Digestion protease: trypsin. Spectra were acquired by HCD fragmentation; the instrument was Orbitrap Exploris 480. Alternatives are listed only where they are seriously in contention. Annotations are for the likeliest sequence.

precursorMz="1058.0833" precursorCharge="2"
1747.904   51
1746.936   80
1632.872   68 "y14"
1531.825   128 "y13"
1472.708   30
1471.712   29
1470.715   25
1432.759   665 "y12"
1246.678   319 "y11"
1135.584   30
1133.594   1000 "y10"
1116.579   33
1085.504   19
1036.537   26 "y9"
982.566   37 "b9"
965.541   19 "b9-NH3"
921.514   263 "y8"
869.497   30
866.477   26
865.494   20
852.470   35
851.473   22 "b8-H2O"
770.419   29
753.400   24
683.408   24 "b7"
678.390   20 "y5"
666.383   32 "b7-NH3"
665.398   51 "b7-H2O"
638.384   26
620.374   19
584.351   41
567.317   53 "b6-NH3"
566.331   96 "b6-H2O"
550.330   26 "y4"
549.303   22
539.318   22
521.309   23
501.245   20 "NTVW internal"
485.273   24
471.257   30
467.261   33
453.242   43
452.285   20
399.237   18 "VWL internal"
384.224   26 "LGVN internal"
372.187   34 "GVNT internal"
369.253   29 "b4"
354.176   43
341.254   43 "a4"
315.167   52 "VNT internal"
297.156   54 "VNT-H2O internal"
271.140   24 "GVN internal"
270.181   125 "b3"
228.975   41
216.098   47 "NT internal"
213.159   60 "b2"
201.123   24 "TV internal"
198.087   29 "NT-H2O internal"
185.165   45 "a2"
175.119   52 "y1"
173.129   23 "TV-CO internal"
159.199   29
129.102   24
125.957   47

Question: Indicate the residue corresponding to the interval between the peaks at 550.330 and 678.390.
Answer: Observed difference: 128.060. Matching residue: glutamine (Q). Residue mass: 128.059.

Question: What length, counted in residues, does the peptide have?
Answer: A total of 19 residues.

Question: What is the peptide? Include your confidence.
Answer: {"VLGVNTVWLPDGSVQYVIR": "99%"}

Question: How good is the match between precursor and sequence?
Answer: m/z calculated: 1058.0835. Resulting error: -0.2 ppm.

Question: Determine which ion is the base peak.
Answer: m/z 1133.594 is identified as y10, representing the last 10 residues (PDGSVQYVIR), charge 1+.